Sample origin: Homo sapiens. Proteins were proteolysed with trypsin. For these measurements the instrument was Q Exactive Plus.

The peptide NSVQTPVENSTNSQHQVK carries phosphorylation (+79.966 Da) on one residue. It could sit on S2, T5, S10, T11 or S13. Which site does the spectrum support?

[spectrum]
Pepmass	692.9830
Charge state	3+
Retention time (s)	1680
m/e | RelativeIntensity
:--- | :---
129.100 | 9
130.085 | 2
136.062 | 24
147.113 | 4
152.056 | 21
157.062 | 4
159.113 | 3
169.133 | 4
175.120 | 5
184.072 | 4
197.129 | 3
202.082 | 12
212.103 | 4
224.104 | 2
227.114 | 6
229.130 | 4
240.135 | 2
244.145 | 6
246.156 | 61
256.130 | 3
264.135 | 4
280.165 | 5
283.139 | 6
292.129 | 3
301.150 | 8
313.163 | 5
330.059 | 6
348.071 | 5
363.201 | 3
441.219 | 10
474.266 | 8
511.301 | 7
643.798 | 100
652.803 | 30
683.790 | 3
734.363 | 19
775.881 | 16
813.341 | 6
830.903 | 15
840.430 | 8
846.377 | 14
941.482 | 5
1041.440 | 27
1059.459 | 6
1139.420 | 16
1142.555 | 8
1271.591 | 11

Localization to T5 is in line with b2 at 202.082 and b3 at 301.150; localization to S2 is not. Looking at y13^2+ at 734.363, y10 at 1142.555 and y11 at 1271.591, the match is with T5, not with S10. For y13^2+ at 734.363, y10 at 1142.555 and y11 at 1271.591, T5 gives a match and placement on T11 gives none. The position is T5, as in NSVQT[Phospho]PVENSTNSQHQVK.

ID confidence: 99%
Marked peaks: 130.09 y1-NH3, 147.11 y1, 184.07 b2-H2O, 202.08 b2, 283.14 b3-H2O, 301.15 b3, 511.30 y4, 734.36 y13^2+, 775.88 y14-H3PO4^2+, 840.43 y7, 941.48 y8, 1142.56 y10, 1271.59 y11